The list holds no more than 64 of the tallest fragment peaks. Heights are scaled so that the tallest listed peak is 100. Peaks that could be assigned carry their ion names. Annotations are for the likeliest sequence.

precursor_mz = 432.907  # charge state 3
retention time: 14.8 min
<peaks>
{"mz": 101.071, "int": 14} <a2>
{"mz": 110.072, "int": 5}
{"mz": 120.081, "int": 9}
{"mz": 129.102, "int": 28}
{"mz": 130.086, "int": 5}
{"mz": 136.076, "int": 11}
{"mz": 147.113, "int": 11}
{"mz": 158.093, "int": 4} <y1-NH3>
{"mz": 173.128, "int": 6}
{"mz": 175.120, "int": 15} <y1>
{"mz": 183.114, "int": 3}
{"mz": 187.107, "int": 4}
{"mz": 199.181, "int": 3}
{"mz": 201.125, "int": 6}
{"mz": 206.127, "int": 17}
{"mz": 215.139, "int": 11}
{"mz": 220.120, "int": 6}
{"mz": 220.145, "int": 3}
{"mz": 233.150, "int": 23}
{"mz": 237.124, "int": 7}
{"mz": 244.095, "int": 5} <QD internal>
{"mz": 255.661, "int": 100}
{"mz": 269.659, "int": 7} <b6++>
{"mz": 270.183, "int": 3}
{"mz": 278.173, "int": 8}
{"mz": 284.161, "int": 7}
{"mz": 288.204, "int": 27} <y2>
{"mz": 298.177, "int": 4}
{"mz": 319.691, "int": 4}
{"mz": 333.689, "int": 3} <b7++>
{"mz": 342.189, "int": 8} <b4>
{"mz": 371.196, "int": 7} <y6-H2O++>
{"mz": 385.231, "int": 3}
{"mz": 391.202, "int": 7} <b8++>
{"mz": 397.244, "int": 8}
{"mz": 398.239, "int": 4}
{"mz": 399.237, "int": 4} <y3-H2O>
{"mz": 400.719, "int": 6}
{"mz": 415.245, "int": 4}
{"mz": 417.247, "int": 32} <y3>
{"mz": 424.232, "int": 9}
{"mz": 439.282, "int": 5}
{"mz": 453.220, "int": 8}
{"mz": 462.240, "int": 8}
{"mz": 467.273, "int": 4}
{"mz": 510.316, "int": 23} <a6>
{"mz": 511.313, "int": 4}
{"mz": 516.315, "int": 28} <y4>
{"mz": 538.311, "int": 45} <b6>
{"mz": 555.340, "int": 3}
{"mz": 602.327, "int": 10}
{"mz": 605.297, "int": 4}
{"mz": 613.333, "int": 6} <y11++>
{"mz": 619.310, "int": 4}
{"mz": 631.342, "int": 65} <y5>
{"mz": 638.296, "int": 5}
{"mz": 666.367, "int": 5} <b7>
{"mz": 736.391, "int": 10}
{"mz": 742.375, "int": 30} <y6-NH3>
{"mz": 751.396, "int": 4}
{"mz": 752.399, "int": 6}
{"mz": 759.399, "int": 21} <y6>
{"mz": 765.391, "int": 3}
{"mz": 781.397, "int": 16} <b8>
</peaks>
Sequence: AGRGPVQDVEIR
ID confidence: 0.99
Elemental formula: C54H93N19O18; Calculated monoisotopic mass: 1295.6946 Da; Explained intensity: 48%; Cleavages seen: 8 of 11; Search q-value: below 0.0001; Species: Methanococcus maripaludis; Observed mass: 1295.699 Da

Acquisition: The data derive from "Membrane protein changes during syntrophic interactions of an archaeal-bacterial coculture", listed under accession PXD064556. Organisms in this study: Nitratidesulfovibrio vulgaris str. Hildenborough and Methanococcus maripaludis S2. Conditions of this sample: treatment: monoculture; material: whole cells; medium: CCMA medium, anaerobic, 37 °C; time: stationary phase. Digestion enzyme: trypsin. Mass spectrometer Orbitrap Exploris 480, fragmentation HCD.